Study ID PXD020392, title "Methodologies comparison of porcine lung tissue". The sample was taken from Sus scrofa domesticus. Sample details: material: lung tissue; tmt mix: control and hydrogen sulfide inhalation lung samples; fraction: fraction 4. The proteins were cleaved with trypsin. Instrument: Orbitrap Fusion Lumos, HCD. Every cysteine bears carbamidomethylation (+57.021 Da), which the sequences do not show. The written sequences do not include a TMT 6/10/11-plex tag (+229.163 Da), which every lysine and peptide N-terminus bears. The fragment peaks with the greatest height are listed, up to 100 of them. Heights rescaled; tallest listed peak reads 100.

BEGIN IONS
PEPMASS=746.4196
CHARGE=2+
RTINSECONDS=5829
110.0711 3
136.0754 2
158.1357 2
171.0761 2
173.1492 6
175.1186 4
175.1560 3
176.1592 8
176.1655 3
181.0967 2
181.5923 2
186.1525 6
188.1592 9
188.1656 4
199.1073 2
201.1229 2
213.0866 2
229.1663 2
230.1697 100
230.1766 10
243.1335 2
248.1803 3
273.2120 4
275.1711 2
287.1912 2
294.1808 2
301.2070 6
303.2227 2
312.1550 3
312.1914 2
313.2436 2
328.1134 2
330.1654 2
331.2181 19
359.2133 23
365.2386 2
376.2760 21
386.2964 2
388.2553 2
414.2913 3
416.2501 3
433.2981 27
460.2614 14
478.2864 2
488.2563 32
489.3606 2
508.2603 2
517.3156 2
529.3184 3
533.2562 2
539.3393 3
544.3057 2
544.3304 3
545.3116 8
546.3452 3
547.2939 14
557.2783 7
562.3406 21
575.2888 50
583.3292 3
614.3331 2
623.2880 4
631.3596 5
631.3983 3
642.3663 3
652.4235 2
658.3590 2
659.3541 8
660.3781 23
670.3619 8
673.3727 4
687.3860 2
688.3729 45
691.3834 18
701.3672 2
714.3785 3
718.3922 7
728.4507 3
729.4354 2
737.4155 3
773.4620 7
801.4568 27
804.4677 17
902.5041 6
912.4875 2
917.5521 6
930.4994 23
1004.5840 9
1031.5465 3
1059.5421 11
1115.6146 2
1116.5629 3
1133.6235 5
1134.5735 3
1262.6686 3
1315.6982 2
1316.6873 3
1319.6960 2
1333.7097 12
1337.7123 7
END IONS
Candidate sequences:
1. EESLLEEGK (high)
Modifications: only the fixed ones; Theoretical neutral mass: 1490.8234 Da; Matched intensity: 73%; Neutral mass: 1490.825 Da; Stretches of unproven order: none
Peaks accounted for: 201.1229 (int(SL)) | 230.1697 (cleaved tag) | 243.1335 (int(LE)) | 312.1550 (int(ESL-H2O)) | 330.1654 (int(ESL)) | 331.2181 (a1+) | 359.2133 (b1+) | 376.2760 (y1+) | 433.2981 (y2+) | 460.2614 (a2+) | 488.2563 (b2+) | 544.3304 (y3-H2O+) | 545.3116 (y3-NH3+) | 547.2939 (a3+) | 557.2783 (b3-H2O+) | 562.3406 (y3+) | 575.2888 (b3+) | 660.3781 (a4+) | 670.3619 (b4-H2O+) | 673.3727 (y4-H2O+) | 688.3729 (b4+) | 691.3834 (y4+) | 737.4155 (parent-H2O++) | 773.4620 (a5+) | 801.4568 (b5+) | 804.4677 (y5+) | 902.5041 (a6+) | 912.4875 (b6-H2O+) | 917.5521 (y6+) | 930.4994 (b6+) | 1004.5840 (y7+) | 1031.5465 (a7+) | 1059.5421 (b7+) | 1115.6146 (y8-H2O+) | 1116.5629 (b8+) | 1133.6235 (y8+)